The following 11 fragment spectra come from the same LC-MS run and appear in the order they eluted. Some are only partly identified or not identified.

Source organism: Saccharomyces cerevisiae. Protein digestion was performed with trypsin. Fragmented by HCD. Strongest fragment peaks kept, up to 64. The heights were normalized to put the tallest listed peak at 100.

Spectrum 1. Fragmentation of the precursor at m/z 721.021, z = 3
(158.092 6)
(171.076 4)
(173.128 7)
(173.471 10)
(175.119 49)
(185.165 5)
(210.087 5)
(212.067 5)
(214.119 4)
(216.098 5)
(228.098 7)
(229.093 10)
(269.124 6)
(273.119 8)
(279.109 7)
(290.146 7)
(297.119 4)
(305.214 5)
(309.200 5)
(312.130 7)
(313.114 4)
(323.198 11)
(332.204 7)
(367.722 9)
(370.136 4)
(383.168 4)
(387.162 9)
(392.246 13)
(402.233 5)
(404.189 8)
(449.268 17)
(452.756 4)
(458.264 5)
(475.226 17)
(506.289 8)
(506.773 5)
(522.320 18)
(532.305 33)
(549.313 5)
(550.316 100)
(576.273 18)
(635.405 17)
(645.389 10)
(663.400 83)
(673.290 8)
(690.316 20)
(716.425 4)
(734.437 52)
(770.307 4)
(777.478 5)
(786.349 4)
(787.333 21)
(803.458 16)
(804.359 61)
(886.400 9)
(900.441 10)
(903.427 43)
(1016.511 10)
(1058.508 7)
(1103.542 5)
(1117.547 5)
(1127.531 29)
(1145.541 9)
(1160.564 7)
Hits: none found

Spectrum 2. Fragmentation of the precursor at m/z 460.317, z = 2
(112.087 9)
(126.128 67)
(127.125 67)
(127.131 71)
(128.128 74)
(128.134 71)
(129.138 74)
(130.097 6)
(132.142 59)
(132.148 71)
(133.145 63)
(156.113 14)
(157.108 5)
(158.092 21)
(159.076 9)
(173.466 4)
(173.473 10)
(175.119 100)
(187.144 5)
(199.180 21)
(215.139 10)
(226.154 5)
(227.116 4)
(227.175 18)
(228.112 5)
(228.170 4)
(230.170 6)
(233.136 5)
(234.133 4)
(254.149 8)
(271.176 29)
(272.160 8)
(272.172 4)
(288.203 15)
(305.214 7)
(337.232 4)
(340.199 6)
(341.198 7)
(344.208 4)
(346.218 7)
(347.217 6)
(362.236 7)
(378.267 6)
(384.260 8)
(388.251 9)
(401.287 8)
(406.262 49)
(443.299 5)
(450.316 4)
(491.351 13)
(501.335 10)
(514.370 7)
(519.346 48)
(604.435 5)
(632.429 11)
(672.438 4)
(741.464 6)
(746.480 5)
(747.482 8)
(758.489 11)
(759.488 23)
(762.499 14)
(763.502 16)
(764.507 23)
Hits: unassigned

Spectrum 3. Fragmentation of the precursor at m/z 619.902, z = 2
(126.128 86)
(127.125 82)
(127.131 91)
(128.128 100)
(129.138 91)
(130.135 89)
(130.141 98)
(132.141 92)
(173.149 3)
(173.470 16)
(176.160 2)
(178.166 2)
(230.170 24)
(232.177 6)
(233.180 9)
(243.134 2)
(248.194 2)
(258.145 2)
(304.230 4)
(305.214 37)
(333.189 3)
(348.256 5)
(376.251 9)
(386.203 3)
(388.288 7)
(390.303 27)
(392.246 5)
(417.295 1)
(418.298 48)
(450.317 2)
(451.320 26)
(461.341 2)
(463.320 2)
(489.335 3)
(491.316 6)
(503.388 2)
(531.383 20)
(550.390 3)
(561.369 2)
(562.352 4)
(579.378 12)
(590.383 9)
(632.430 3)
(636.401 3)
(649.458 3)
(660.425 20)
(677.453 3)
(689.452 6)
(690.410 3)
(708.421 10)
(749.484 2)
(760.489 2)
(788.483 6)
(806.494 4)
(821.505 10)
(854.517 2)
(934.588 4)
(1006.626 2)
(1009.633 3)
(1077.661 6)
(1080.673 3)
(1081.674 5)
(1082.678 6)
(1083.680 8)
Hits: no reliable match

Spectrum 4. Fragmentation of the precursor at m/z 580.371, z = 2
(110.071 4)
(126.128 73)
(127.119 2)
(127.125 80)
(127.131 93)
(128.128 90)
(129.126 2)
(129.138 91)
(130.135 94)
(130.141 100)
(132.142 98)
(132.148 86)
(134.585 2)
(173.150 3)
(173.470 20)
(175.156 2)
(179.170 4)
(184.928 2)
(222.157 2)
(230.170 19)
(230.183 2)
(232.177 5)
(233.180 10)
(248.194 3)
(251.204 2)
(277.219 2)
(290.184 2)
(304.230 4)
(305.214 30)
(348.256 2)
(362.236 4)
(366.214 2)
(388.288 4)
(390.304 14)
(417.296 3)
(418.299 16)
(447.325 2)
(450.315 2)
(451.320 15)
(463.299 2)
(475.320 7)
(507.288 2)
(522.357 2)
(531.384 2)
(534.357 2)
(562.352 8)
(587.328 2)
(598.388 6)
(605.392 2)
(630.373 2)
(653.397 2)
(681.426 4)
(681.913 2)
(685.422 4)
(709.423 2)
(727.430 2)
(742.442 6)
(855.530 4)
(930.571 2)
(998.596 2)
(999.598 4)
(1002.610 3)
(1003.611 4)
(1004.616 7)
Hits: unassigned

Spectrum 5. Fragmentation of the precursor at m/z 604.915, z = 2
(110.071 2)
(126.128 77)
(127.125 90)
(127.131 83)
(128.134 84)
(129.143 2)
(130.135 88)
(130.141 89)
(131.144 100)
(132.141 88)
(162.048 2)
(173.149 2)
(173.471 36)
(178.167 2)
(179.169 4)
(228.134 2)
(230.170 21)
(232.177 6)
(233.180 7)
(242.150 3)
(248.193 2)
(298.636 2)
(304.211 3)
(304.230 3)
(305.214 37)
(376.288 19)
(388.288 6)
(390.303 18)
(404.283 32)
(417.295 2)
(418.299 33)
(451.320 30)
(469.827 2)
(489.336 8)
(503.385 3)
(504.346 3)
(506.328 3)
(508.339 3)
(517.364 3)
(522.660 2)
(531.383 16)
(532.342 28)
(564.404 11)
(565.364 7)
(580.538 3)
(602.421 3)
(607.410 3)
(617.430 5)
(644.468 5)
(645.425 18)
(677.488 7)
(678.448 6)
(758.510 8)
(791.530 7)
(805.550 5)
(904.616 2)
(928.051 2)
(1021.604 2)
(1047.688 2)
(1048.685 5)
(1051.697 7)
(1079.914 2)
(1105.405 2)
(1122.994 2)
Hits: no reliable match

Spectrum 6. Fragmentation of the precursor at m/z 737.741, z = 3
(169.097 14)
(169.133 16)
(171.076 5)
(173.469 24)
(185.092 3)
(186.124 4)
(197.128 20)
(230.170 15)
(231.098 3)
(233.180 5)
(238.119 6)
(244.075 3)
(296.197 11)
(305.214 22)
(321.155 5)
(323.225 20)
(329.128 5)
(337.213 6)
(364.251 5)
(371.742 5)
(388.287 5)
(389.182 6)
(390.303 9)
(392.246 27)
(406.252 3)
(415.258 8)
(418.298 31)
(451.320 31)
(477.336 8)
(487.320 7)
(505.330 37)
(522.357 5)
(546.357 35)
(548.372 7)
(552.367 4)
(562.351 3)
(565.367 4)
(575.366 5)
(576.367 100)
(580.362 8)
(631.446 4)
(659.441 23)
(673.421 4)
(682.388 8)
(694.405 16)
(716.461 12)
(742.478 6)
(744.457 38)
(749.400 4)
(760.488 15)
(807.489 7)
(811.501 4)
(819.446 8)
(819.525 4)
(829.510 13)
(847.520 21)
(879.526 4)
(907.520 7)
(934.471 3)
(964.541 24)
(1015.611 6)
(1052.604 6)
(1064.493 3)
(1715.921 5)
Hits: unassigned

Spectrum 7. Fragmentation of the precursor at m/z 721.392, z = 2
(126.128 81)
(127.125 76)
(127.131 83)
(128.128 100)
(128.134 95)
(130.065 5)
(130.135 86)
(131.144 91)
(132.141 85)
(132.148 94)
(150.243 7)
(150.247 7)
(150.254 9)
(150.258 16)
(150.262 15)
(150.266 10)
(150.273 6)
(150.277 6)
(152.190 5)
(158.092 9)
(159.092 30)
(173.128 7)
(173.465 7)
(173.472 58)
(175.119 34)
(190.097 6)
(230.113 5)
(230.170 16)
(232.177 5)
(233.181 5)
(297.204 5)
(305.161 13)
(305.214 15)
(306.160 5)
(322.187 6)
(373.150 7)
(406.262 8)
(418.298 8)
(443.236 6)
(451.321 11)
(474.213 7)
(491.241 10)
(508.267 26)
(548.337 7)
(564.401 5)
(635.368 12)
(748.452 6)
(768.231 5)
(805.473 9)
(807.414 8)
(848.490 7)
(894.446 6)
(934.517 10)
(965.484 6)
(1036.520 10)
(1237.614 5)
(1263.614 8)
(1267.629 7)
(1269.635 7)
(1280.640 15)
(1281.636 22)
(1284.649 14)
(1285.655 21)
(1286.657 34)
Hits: no reliable match

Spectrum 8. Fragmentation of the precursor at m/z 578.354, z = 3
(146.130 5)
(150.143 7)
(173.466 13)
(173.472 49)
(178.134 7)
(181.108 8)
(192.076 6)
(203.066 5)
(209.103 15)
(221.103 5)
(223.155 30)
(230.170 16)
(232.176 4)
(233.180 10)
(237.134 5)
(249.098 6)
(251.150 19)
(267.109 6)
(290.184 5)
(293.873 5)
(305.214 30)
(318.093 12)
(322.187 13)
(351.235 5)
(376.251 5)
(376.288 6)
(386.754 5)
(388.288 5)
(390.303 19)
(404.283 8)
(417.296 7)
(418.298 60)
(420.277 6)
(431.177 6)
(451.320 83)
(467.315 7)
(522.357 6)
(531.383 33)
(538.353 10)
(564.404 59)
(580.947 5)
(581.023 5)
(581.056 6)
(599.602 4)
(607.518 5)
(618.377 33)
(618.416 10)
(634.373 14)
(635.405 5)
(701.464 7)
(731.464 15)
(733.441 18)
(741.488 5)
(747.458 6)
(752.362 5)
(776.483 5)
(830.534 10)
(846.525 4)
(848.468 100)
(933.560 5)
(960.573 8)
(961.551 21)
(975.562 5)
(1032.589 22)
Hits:
* [iTRAQ8plex]-ILSDDLAHLK[iTRAQ8plex] 98%
Mods: an iTRAQ 8-plex tag on the N-terminus and an iTRAQ 8-plex tag on K10
Calculated monoisotopic mass: 1732.0344 Da
Explained intensity: 63%
Peak assignments:
(146.130 5) unknown
(150.143 7) unknown
(173.466 13) unknown
(173.472 49) unknown
(178.134 7) unknown
(181.108 8) int AH-CO
(192.076 6) unknown
(203.066 5) int SD
(209.103 15) int AH
(221.103 5) unknown
(223.155 30) int HL-CO
(230.170 16) unknown
(232.176 4) unknown
(233.180 10) unknown
(237.134 5) unknown
(249.098 6) unknown
(251.150 19) int HL
(267.109 6) unknown
(290.184 5) unknown
(293.873 5) unknown
(305.214 30) cleaved tag
(318.093 12) int SDD
(322.187 13) int LAH
(351.235 5) y3++
(376.251 5) unknown
(376.288 6) unknown
(386.754 5) y4++
(388.288 5) unknown
(390.303 19) a1
(404.283 8) unknown
(417.296 7) unknown
(418.298 60) b1
(420.277 6) unknown
(431.177 6) int LSDD
(451.320 83) y1
(467.315 7) unknown
(522.357 6) unknown
(531.383 33) b2
(538.353 10) unknown
(564.404 59) y2
(580.947 5) unknown
(581.023 5) unknown
(581.056 6) unknown
(599.602 4) unknown
(607.518 5) unknown
(618.377 33) unknown
(618.416 10) b3
(634.373 14) unknown
(635.405 5) unknown
(701.464 7) y3
(731.464 15) unknown
(733.441 18) b4
(741.488 5) unknown
(747.458 6) unknown
(752.362 5) unknown
(776.483 5) unknown
(830.534 10) unknown
(846.525 4) unknown
(848.468 100) b5
(933.560 5) a6
(960.573 8) unknown
(961.551 21) b6
(975.562 5) unknown
(1032.589 22) b7

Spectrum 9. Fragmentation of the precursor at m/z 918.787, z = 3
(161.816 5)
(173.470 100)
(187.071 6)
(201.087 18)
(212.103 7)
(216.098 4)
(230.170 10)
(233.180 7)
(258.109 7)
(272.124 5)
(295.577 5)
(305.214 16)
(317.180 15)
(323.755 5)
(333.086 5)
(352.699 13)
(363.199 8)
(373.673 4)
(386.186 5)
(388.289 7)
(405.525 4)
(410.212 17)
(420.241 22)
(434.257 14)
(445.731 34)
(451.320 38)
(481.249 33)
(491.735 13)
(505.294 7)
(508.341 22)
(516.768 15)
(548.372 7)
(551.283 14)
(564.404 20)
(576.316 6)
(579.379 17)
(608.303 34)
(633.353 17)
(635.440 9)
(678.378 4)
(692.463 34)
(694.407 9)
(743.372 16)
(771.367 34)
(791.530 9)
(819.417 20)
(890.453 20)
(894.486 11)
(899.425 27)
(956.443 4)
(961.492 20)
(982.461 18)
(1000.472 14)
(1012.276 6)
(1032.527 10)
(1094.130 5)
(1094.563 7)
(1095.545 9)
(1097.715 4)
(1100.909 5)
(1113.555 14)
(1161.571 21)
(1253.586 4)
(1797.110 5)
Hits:
* [iTRAQ8plex]-DMGYQTLMC[Carbamidomethyl]GDGTNDVGALK[iTRAQ8plex] 99%
Mods: an iTRAQ 8-plex tag on the N-terminus, carbamidomethylation on C9 and an iTRAQ 8-plex tag on K20
Calculated monoisotopic mass: 2753.3284 Da
Explained intensity: 37%
Peak assignments:
(161.816 5) unknown
(173.470 100) unknown
(187.071 6) unknown
(201.087 18) unknown
(212.103 7) unknown
(216.098 4) unknown
(230.170 10) unknown
(233.180 7) unknown
(258.109 7) unknown
(272.124 5) int DVG
(295.577 5) unknown
(305.214 16) cleaved tag
(317.180 15) unknown
(323.755 5) unknown
(333.086 5) int C[Carbamidomethyl]GD
(352.699 13) unknown
(363.199 8) unknown
(373.673 4) unknown
(386.186 5) unknown
(388.289 7) unknown
(405.525 4) unknown
(410.212 17) unknown
(420.241 22) b1
(434.257 14) unknown
(445.731 34) unknown
(451.320 38) y1
(481.249 33) unknown
(491.735 13) unknown
(505.294 7) unknown
(508.341 22) unknown
(516.768 15) unknown
(548.372 7) unknown
(551.283 14) b2
(564.404 20) y2
(576.316 6) unknown
(579.379 17) unknown
(608.303 34) b3
(633.353 17) unknown
(635.440 9) y3
(678.378 4) unknown
(692.463 34) y4
(694.407 9) unknown
(743.372 16) a4
(771.367 34) b4
(791.530 9) y5
(819.417 20) unknown
(890.453 20) unknown
(894.486 11) unknown
(899.425 27) b5
(956.443 4) unknown
(961.492 20) unknown
(982.461 18) b6-H2O
(1000.472 14) b6
(1012.276 6) unknown
(1032.527 10) unknown
(1094.130 5) unknown
(1094.563 7) unknown
(1095.545 9) b7-H2O
(1097.715 4) unknown
(1100.909 5) unknown
(1113.555 14) b7
(1161.571 21) unknown
(1253.586 4) unknown
(1797.110 5) unknown
Probable co-eluting peptide: [iTRAQ8plex]-EAQADAAAEIAEDAAEAEDAGK[iTRAQ8plex], 3+, precursor 918.79. Ions: 505.29 b2; 508.34 y2; 579.38 y3; 633.35 b3; 694.41 y4; 819.42 b5; 890.45 b6; 894.49 y6; 961.49 b7; 1032.53 b8; 1094.56 y8; 1161.57 b9

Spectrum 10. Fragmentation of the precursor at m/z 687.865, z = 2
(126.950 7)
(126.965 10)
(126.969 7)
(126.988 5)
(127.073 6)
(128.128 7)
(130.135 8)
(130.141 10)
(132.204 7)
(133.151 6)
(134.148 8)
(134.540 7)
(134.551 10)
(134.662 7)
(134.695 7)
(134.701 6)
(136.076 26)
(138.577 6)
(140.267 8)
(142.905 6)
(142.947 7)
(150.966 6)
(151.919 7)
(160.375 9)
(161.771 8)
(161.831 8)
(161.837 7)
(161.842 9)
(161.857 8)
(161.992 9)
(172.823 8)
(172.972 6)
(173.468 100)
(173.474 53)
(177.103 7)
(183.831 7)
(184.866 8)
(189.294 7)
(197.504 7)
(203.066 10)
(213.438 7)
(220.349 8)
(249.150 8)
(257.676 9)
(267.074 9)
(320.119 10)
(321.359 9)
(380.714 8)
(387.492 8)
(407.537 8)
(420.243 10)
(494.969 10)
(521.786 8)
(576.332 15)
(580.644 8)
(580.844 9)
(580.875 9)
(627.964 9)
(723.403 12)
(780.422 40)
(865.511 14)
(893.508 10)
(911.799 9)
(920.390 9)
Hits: no reliable match

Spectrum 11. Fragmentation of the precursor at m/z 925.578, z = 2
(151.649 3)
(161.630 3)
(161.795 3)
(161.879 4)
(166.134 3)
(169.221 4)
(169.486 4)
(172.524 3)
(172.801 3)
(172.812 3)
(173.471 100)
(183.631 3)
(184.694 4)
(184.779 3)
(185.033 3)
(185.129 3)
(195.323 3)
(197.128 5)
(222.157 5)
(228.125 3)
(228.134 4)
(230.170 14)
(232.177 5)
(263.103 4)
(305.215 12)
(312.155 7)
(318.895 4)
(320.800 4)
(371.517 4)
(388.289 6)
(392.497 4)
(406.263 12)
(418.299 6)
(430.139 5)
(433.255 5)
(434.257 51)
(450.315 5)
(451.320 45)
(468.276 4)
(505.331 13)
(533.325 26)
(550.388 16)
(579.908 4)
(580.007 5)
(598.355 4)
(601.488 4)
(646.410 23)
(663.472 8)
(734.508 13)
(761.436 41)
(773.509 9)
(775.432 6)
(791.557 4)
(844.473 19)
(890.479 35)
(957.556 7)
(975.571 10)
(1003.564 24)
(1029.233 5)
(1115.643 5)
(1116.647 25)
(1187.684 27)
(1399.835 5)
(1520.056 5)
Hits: no reliable match